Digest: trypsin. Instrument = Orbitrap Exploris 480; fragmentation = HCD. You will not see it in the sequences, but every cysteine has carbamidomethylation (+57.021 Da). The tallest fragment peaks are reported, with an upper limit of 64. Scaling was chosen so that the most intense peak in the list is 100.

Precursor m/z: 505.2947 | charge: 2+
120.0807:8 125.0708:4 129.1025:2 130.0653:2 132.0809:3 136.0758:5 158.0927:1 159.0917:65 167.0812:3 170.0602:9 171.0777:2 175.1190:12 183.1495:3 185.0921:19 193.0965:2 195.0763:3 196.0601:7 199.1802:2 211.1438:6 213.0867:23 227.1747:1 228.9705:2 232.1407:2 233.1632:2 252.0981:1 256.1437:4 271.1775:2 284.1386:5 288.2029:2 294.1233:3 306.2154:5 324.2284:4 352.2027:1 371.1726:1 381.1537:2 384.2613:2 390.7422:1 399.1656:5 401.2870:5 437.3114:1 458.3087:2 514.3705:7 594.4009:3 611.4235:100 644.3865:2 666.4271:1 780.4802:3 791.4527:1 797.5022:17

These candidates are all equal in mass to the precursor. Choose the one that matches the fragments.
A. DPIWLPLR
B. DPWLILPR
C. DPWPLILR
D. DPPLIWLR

Option: C; peptide: DPWPLILR. Matched b and y ions per candidate: 4 for A, 6 for B, 9 for C and 4 for D.

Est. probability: 0.99
Fragment matches:
175.1190 → y1
288.2029 → y2
401.2870 → y3
514.3705 → y4
611.4235 → y5
306.2154 → y5^2+
797.5022 → y6
213.0867 → b2
399.1656 → b3
158.0927 → y1-17
271.1775 → y2-17
384.2613 → y3-17
594.4009 → y5-17
780.4802 → y6-17
390.7422 → y6-17^2+
195.0763 → b2-18
381.1537 → b3-18
185.0921 → a2
371.1726 → a3
183.1495 → int. PL-28
199.1802 → int. LI-28
211.1438 → int. PL
227.1747 → int. LI
256.1437 → int. PW-28
284.1386 → int. PW
324.2284 → int. PLI
437.3114 → int. PLIL
159.0917 → immonium W